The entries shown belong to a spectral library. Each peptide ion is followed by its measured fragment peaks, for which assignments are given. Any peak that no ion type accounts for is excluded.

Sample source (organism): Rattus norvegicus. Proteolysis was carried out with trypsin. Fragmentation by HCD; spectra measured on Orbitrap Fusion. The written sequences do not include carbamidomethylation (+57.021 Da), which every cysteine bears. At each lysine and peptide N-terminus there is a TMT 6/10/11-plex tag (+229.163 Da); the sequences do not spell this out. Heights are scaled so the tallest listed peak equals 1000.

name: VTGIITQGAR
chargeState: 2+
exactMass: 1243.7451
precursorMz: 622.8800
Peak,MZ,INTENSITY,Ion
1,158.09,185,y1-17
2,175.12,358,y1
3,186.09,18,int. QG
4,197.13,28,int. IT-18
5,212.10,28,int. TQ-18
6,215.14,30,int. IT
7,229.13,48,y2-17
8,230.11,73,int. TQ
9,230.17,1000,cleaved tag
10,246.16,50,y2
11,257.12,21,int. QGA
12,269.12,30,int. TQG-18
13,272.16,90,int. TGI
14,286.15,131,y3-17
15,287.14,60,int. TQG
16,301.24,358,a1
17,303.18,73,y3
18,329.24,306,b1
19,358.17,38,int. TQGA
20,385.24,48,int. TGII
21,402.29,23,a2
22,414.21,55,y4-17
23,430.29,108,b2
24,431.24,70,y4
25,487.31,412,b3
26,515.26,72,y5-17
27,532.28,108,y5
28,572.40,244,a4
29,600.39,750,b4
30,613.88,90,parent-18^2
31,628.34,27,y6-17
32,645.37,95,y6
33,685.48,45,a5
34,713.48,387,b5
35,758.45,51,y7
36,786.53,24,a6
37,796.51,70,b6-18
38,798.45,18,y8-17
39,814.52,133,b6
40,815.47,243,y8
41,898.51,33,y9-18
42,899.50,20,y9-17
43,914.59,24,a7
44,916.52,655,y9
45,924.57,23,b7-18
46,942.58,52,b7
47,999.60,80,b8
Confidence: 99%

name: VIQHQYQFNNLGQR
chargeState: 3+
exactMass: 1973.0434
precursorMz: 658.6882
Peak,MZ,INTENSITY,Ion
1,120.08,45,imm F
2,136.08,60,imm Y
3,158.09,38,y1-17
4,175.12,154,y1
5,230.17,1000,cleaved tag
6,301.24,111,a1
7,329.24,263,b1
8,354.22,124,b4^2
9,360.20,38,y3
10,414.33,43,a2
11,418.25,162,b5^2
12,442.32,353,b2
13,473.28,53,y4
14,499.78,47,b6^2
15,542.39,105,a3
16,570.38,667,b3
17,587.32,43,y5
18,679.44,75,a4
19,684.34,55,y6-17
20,701.37,79,y6
21,707.44,148,b4
22,848.44,150,y7
23,959.47,60,y8-17
24,976.49,110,y8
25,1139.56,149,y9
26,1250.59,40,y10-17
27,1267.62,39,y10
Confidence: 99%

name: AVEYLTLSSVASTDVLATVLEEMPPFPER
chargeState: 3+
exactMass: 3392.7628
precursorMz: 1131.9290
Peak,MZ,INTENSITY,Ion
1,120.08,175,imm F
2,136.08,68,imm Y
3,159.11,70,int. SV-28
4,173.13,64,int. LS-28
5,175.12,358,y1
6,187.11,106,int. SV
7,187.14,78,int. LT-28
8,195.11,72,int. PP
9,197.13,50,int. LT-18
10,199.11,63,int. PE-28
11,201.12,69,int. LS
12,213.16,63,int. VL
13,215.14,121,int. LT
14,217.13,109,int. PF-28
15,227.10,127,int. PE
16,230.17,109,cleaved tag
17,243.13,127,int. LE
18,245.13,52,int. PF
19,258.15,63,int. SVA
20,259.09,57,int. EE
21,286.10,108,int. STD-18
22,301.21,127,b1
23,304.11,104,int. STD
24,323.17,54,y5^2
25,342.18,266,int. PPF
26,372.18,85,int. LEE
27,375.15,104,int. ASTD
28,384.19,310,y3-17
29,400.28,130,b2
30,401.22,493,y3
31,529.32,479,b3
32,548.28,57,y4
33,568.28,133,int. PPFPE
34,628.31,53,y5-17
35,645.34,136,y5
36,664.39,95,a4
37,692.38,655,b4
38,724.38,59,y6-18
39,725.36,346,y6-17
40,742.39,1000,y6
41,805.47,784,b5
42,873.43,185,y7
43,888.51,578,b6-18
44,906.52,749,b6
45,1001.59,142,b7-18
46,1002.47,112,y8
47,1019.60,263,b7
48,1088.62,59,b8-18
49,1106.63,221,b8
50,1175.66,266,b9-18
51,1193.66,96,b9
52,1244.60,235,y10
53,1274.72,128,b10-18
54,1275.72,151,b10-18 13C
55,1343.67,49,y11
56,1344.67,57,y11 13C
57,1363.77,95,b11
58,1364.77,99,b11 13C
59,1444.72,102,y12
60,1445.72,112,y12 13C
61,1515.76,60,y13
Confidence: 99%

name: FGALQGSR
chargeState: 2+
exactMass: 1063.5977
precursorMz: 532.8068
Peak,MZ,INTENSITY,Ion
1,120.08,103,imm F
2,158.09,263,y1-17
3,175.12,338,y1
4,230.17,990,cleaved tag
5,242.15,147,int. LQ
6,245.12,104,y2-17
7,262.15,41,y2
8,299.17,27,int. LQG
9,302.15,87,y3-17
10,319.17,84,y3
11,349.24,129,a1
12,370.21,35,int. GALQ
13,377.24,155,b1
14,406.27,25,a2
15,430.20,90,y4-17
16,434.26,275,b2
17,447.23,79,y4
18,477.30,231,a3
19,505.30,1000,b3
20,523.80,108,parent-18^2
21,543.29,36,y5-17
22,560.32,72,y5
23,590.39,159,a4
24,618.38,566,b4
25,631.35,57,y6
26,671.35,63,y7-17
27,688.37,321,y7
28,718.45,55,a5
29,746.44,208,b5
30,786.44,46,b6-17
31,803.46,112,b6
32,872.48,25,b7-18
Confidence: 99%